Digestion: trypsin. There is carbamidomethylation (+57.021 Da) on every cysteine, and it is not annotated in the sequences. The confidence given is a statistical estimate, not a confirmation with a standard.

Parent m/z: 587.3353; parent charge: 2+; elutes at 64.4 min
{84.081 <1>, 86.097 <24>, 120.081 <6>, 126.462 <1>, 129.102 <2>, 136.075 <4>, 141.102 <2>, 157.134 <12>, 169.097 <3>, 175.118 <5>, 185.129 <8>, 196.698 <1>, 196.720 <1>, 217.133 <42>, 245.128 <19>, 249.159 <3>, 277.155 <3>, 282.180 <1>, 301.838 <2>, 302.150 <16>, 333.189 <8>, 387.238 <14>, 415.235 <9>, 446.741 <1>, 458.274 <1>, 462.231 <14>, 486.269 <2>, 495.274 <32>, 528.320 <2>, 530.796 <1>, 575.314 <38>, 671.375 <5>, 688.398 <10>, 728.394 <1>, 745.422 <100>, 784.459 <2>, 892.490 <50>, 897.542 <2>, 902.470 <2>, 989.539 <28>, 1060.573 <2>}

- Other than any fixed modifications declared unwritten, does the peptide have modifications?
  No, nothing to report.

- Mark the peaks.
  {"y_1 +R": 175.118, "y_3 +SA": 333.189, "y_4 +E": 462.231, "y_5 +L": 575.314, "y_6 +I": 688.398, "y_7 +G": 745.422, "y_8 +F": 892.490, "y_8++": 446.741, "y_9 +P": 989.539, "y_9++": 495.274, "y_10 +A": 1060.573, "y_10++": 530.796, "b_2 +IA": 185.129, "b_3 +P": 282.180, "b_5 +FG": 486.269, "y_6-NH3": 671.375, "y_7-NH3": 728.394, "a_2": 157.134, "a_5": 458.274, "internal AP-CO": 141.102, "internal AP": 169.097, "internal PF-CO": 217.133, "internal PF": 245.128, "internal PFG": 302.150, "internal PFGI": 415.235, "internal PFGIL": 528.320, "immonium L/I": 86.097, "immonium F": 120.081}

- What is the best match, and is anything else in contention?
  {"IAPFGILESAR": "high, 99%"}

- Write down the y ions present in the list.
  y1, y3, y4, y5, y6, y7, y8, y9 and y10.